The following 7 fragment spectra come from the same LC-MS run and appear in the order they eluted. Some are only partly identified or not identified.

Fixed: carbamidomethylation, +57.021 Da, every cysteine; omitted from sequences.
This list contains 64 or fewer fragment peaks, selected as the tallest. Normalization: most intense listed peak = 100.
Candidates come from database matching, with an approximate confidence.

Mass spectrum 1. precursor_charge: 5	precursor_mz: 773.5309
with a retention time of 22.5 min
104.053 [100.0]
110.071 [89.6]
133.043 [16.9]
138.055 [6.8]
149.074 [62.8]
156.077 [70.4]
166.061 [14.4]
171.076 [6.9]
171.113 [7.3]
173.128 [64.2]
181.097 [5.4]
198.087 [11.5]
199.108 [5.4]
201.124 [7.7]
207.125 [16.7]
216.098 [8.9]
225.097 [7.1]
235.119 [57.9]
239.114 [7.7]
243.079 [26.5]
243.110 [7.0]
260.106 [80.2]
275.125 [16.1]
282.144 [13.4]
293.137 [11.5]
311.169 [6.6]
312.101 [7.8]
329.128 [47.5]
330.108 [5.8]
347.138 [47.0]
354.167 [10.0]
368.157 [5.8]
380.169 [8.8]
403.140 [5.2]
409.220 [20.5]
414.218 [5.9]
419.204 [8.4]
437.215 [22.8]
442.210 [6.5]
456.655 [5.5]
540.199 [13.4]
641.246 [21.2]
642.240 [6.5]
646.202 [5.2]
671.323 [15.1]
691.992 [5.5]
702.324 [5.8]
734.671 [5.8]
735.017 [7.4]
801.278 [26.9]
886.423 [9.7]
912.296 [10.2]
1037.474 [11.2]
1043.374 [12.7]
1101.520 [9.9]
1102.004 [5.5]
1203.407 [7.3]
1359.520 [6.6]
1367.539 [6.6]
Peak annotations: 104.053 = imm M | 110.071 = imm H | 133.043 = imm C(cam) | 156.077 = y1 | 171.113 = int(PT-CO) | 173.128 = int(SL-CO) | 181.097 = int(PT-H2O) | 198.087 = int(QS-H2O) | 199.108 = int(PT) | 201.124 = int(SL) | 207.125 = int(HP-CO) | 216.098 = int(QS) | 225.097 = int(HS) | 235.119 = int(HP) | 239.114 = int(TH) | 243.079 = b2-NH3 | 243.110 = int(NQ) | 260.106 = b2 | 275.125 = y2-H2O | 293.137 = y2 | 329.128 = b3-H2O | 330.108 = b3-NH3 | 347.138 = b3 | 380.169 = y3 | 403.140 = int(NQC) | 437.215 = int(PTTH) | 442.210 = b4-H2O | 456.655 = y7-NH3++ | 540.199 = y4 | 641.246 = y5 | 671.323 = int(PTTHPH) | 801.278 = y6 | 1043.374 = y8 | 1203.407 = y9
Possible sequences: {"MQSLPTTHPHPHSSSRPQSHTSNQCNQCTCSHH": "fairly confident, 90%"}
Theoretical neutral mass: 3862.6278 Da; Bond coverage: 10 of 32; From protein: Nuclear transition protein 2 (Tnp2, P11378); Species: Mus musculus; Measured neutral mass: 3862.618 Da

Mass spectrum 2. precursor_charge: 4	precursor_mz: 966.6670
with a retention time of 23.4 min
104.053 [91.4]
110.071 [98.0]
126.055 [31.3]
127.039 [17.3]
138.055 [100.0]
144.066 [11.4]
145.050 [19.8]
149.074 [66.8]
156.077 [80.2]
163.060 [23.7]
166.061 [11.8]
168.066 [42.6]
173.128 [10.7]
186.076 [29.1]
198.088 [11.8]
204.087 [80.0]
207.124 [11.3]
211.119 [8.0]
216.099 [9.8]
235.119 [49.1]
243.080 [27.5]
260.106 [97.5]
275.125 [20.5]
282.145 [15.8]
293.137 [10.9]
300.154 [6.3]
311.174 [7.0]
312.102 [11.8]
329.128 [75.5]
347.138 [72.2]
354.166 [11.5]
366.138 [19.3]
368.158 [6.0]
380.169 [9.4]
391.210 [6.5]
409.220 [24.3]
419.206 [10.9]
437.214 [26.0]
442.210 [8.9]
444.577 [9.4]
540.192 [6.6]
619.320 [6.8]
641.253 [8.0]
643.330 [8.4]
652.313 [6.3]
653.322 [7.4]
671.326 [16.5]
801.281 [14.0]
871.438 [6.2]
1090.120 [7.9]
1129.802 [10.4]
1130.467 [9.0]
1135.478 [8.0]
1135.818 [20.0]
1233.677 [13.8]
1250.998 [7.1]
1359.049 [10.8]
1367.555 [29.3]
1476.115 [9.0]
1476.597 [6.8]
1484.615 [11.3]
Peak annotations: 104.053 = imm M | 110.071 = imm H | 156.077 = y1 | 198.088 = int(QS-H2O) | 207.124 = int(HP-CO) | 216.099 = int(QS) | 235.119 = int(HP) | 243.080 = b2-NH3 | 260.106 = b2 | 275.125 = y2-H2O | 282.145 = int(PTT-H2O) | 293.137 = y2 | 300.154 = int(PTT) | 329.128 = b3-H2O | 347.138 = b3 | 380.169 = y3 | 437.214 = int(PTTH) | 442.210 = b4-H2O | 540.192 = y4 | 641.253 = y5 | 652.313 = int(PHSSSR) | 671.326 = int(PTTHPH) | 801.281 = y6 | 1135.478 = y29+++ | 1135.818 = y29+++ iso1 | 1359.049 = y23-NH3++ | 1367.555 = y23++ | 1476.115 = y25-NH3++ | 1484.615 = y25++
Possible sequences: {"MQSLPTTHPHPHSSSRPQSHTSNQCNQCTCSHH": "fairly confident, 90%"}
Theoretical neutral mass: 3862.6278 Da; Bond coverage: 11 of 32; From protein: Nuclear transition protein 2 (Tnp2, P11378); Species: Mus musculus; Measured neutral mass: 3862.639 Da

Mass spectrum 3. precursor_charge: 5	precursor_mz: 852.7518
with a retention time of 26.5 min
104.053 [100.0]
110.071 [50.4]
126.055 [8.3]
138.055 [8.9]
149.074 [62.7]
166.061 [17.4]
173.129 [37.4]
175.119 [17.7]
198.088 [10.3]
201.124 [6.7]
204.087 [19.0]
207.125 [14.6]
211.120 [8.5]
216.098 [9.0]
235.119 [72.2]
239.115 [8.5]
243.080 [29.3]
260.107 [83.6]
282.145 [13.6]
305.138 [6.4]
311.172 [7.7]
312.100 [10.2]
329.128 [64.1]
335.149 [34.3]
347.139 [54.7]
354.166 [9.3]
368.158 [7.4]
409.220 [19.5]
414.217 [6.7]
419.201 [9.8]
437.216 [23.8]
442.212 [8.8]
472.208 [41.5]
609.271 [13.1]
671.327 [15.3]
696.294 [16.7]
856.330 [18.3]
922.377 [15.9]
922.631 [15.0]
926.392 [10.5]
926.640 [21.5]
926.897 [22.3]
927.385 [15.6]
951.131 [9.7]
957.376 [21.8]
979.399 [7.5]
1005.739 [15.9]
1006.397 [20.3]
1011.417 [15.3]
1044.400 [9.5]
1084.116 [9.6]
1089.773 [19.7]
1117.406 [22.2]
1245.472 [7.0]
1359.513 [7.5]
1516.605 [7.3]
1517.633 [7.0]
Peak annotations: 104.053 = imm M | 110.071 = imm H | 173.129 = int(SL-CO) | 175.119 = y1 | 198.088 = int(QS-H2O) | 201.124 = int(SL) | 207.125 = int(HP-CO) | 211.120 = int(HT-CO) | 216.098 = int(QS) | 235.119 = int(HP) | 239.115 = int(HT) | 243.080 = b2-NH3 | 260.107 = b2 | 305.138 = y4++ | 329.128 = b3-H2O | 335.149 = y2 | 347.139 = b3 | 442.212 = b4-H2O | 472.208 = y3 | 609.271 = y4 | 696.294 = y5 | 856.330 = y6 | 957.376 = y7 | 1117.406 = y8 | 1245.472 = y9 | 1359.513 = y10 | 1516.605 = y25-H2O++
Possible sequences: {"MQSLPTT(+79.97)HPHPHSSSRPQSHTSNQCNQCTCSHHCR": "doubtful, 15%", "MQSLPTTHPHPHS(+79.97)SSRPQSHTSNQCNQCTCSHHCR": "doubtful, 10%", "MQSLPTTHPHPHSSS(+79.97)RPQSHTSNQCNQCTCSHHCR": "doubtful, 10%", "MQSLPTTHPHPHSS(+79.97)SRPQSHTSNQCNQCTCSHHCR": "doubtful, 10%", "something else": "tentative, 55%"}
Measured neutral mass: 4258.723 Da

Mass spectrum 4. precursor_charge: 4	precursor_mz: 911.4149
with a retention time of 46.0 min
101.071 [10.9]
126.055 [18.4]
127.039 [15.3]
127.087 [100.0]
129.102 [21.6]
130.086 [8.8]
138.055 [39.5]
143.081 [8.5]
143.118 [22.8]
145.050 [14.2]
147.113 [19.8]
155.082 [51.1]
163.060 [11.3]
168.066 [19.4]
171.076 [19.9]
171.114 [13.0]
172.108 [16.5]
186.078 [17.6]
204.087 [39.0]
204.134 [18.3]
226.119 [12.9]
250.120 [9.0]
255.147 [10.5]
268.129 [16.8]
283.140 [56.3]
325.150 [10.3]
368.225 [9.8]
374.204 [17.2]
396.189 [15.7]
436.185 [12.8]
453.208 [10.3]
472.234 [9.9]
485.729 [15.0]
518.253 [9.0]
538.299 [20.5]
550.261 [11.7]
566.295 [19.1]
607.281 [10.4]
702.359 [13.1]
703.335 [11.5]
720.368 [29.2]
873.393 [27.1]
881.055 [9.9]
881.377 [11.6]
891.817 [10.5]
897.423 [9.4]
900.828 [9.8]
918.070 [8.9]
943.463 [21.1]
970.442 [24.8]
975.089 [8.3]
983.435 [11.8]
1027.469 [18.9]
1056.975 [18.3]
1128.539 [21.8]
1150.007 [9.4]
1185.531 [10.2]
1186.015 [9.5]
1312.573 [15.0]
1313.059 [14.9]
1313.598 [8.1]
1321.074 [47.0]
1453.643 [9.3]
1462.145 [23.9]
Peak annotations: 101.071 = imm Q | 127.087 = a2 | 129.102 = y1-H2O | 130.086 = y1-NH3 | 143.081 = int(P(+15.99)G-CO) | 143.118 = int(GL-CO) | 147.113 = y1 | 155.082 = b2 | 171.076 = int(P(+15.99)G) | 171.114 = int(GL) | 204.134 = y2 | 226.119 = int(PQ) | 250.120 = b3-H2O | 268.129 = b3 | 283.140 = int(GPQ) | 325.150 = b4 | 374.204 = y4 | 396.189 = int(P(+15.99)GPQ) | 453.208 = int(P(+15.99)GPQG) | 472.234 = y10++ | 518.253 = y6 | 550.261 = b6 | 566.295 = int(P(+15.99)GPQGL) | 607.281 = b7 | 702.359 = b8-H2O | 703.335 = b8-NH3 | 720.368 = b8 | 881.055 = y28+++ | 943.463 = y10 | 975.089 = y31+++ | 1056.975 = y22++ | 1128.539 = y12 | 1150.007 = y24++ | 1185.531 = y25++ | 1312.573 = y14-H2O | 1321.074 = y28++ | 1453.643 = y31-NH3++ | 1462.145 = y31++
Possible sequences: {"GPP(+15.99)GPQGLPGQP(+15.99)GTAGEP(+15.99)GRDGNP(+15.99)GSDGQPGRDGSP(+15.99)GGK": "doubtful, 30%", "something else": "leaning, 70%"}
Measured neutral mass: 3641.630 Da

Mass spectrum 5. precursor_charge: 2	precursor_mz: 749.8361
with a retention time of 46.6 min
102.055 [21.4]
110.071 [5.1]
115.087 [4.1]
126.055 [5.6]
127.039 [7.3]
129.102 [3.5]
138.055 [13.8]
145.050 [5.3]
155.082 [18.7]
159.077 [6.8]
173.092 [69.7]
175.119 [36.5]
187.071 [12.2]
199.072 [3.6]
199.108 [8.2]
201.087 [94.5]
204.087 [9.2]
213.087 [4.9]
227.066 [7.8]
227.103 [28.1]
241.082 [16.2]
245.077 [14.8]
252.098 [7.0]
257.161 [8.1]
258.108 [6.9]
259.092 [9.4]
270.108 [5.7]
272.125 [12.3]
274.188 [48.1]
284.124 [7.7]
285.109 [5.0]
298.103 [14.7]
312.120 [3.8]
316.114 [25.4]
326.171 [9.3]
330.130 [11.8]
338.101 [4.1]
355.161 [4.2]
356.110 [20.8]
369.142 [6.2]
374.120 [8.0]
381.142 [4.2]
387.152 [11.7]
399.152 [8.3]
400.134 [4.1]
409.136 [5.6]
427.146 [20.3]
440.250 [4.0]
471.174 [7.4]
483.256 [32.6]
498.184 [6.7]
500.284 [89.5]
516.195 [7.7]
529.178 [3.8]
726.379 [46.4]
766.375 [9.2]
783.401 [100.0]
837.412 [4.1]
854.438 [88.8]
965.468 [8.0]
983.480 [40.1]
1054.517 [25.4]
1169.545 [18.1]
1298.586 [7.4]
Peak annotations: 102.055 = imm E | 155.082 = int(GP) | 159.077 = int(DA-CO) | 173.092 = a2 | 175.119 = y1 | 187.071 = int(DA) | 199.108 = int(PE-CO) | 201.087 = b2 | 227.066 = int(ED-H2O) | 227.103 = int(PE) | 241.082 = int(EE-H2O) | 245.077 = int(ED) | 257.161 = y2-NH3 | 258.108 = int(EAG) | 259.092 = int(EE) | 272.125 = int(AEA) | 274.188 = y2 | 284.124 = int(GPE) | 298.103 = int(EDA-H2O) | 312.120 = b3-H2O | 316.114 = int(EDA) | 326.171 = int(PEV) | 330.130 = b3 | 355.161 = int(EAGP) | 356.110 = int(EED-H2O) | 374.120 = int(EED) | 387.152 = int(DAEA) | 427.146 = b4-H2O | 483.256 = y4-NH3 | 498.184 = b5-H2O | 500.284 = y4 | 516.195 = b5 | 726.379 = y6 | 766.375 = y7-NH3 | 783.401 = y7 | 837.412 = y8-NH3 | 854.438 = y8 | 965.468 = y9-H2O | 983.480 = y9 | 1054.517 = y10 | 1169.545 = y11 | 1298.586 = y12
Possible sequences: {"AEEDAEAGPEPEVR": "confident, 99%"}
Theoretical neutral mass: 1497.6583 Da; Bond coverage: 10 of 13; From protein: Eukaryotic translation initiation factor 3 subunit B (Eif3b, Q8JZQ9); Species: Mus musculus; Measured neutral mass: 1497.658 Da

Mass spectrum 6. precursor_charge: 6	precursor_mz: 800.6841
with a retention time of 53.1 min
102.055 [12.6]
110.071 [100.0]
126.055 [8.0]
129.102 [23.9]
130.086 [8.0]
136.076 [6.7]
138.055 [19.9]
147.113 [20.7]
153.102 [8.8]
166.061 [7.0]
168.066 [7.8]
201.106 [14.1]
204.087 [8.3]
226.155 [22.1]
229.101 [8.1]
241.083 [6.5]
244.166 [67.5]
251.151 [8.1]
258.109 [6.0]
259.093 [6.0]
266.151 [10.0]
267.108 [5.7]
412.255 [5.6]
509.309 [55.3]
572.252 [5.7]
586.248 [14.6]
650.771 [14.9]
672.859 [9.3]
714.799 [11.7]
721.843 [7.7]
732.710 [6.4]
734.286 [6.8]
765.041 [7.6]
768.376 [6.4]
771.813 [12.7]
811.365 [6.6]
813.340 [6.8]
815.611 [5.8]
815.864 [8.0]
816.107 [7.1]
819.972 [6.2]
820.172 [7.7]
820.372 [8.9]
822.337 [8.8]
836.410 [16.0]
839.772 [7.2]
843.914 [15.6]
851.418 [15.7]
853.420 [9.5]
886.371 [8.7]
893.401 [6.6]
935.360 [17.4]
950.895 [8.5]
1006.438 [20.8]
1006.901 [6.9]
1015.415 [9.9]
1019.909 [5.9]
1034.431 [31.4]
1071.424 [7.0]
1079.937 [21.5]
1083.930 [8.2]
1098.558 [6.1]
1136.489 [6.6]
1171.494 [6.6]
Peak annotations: 102.055 = imm E | 110.071 = imm H | 129.102 = y1-H2O | 130.086 = y1-NH3 | 147.113 = y1 | 226.155 = y2-H2O | 241.083 = int(EE-H2O) | 244.166 = y2 | 251.151 = int(IH) | 258.109 = int(EQ) | 259.093 = int(EE) | 266.151 = int(PPA) | 267.108 = int(HE) | 412.255 = y4 | 509.309 = y5 | 586.248 = b10++ | 650.771 = b11++ | 672.859 = y12-H3PO4++ | 714.799 = b12++ | 721.843 = y12++ | 734.286 = b6 | 771.813 = b13++ | 813.340 = b14-H2O++ | 822.337 = b14++ | 886.371 = b15++ | 935.360 = b8 | 950.895 = b16++ | 1006.438 = a9 | 1006.901 = b17-NH3++ | 1015.415 = b17++ | 1034.431 = b9 | 1071.424 = b18-NH3++ | 1079.937 = b18++ | 1136.489 = b19++ | 1171.494 = b10
Possible sequences: {"SSRNCESNVHEQNTQEEEIHPCERPKT(+79.97)PCERPIT(+79.97)PPAPK": "leaning, 65%", "something else": "doubtful, 35%"}
Measured neutral mass: 4798.061 Da

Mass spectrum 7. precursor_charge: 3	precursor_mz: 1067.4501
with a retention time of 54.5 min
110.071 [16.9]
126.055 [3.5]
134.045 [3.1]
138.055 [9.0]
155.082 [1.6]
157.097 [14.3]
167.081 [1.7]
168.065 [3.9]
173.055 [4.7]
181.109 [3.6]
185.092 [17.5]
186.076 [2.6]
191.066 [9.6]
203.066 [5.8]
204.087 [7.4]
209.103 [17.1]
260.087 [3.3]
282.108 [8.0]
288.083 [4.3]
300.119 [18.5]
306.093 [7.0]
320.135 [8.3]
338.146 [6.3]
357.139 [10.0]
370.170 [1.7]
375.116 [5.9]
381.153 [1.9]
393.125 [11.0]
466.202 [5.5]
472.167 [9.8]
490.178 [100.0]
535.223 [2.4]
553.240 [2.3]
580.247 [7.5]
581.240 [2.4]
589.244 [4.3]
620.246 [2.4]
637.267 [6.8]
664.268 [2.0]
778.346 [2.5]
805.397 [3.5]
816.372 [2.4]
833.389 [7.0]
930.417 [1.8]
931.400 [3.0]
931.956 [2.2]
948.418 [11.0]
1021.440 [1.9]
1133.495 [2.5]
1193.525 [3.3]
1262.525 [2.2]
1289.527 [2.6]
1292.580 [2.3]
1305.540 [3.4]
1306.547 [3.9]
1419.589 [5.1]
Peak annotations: 110.071 = imm H | 134.045 = y1 | 155.082 = int(GP) | 157.097 = int(PS-CO) | 167.081 = int(PS-H2O) | 173.055 = y2-H2O | 181.109 = a2 | 185.092 = int(PS) | 191.066 = y2 | 203.066 = int(SD) | 209.103 = b2 | 260.087 = int(SDG) | 282.108 = int(PSD-H2O) | 288.083 = y3-H2O | 300.119 = int(PSD) | 306.093 = y3 | 320.135 = b3-H2O | 338.146 = b3 | 357.139 = int(PSDG) | 370.170 = int(PGSQ) | 375.116 = y4-H2O | 381.153 = int(HGAD) | 393.125 = y4 | 466.202 = b4 | 472.167 = y5-H2O | 490.178 = y5 | 580.247 = b5 | 589.244 = y6 | 620.246 = b6-NH3 | 637.267 = b6 | 805.397 = a8 | 833.389 = b8 | 948.418 = b9 | 1021.440 = b21-H2O++ | 1133.495 = b11 | 1262.525 = b26-NH3++ | 1305.540 = b13 | 1306.547 = b27++ | 1419.589 = b14
Possible sequences: {"HAEQNGPVDGQGDNPGSQAAEHGADTAVPSDGD": "confident, 99%"}
Theoretical neutral mass: 3199.3311 Da; Bond coverage: 16 of 32; From protein: Heat shock 70 kDa protein 4 (Hspa4, Q61316); Species: Mus musculus; Measured neutral mass: 3199.328 Da

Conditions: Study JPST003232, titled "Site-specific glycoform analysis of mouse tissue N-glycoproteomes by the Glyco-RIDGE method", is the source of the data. The sample was taken from Mus musculus. The sample: material: testis. The digesting enzyme was trypsin. The peptides were measured on LTQ Orbitrap Velos.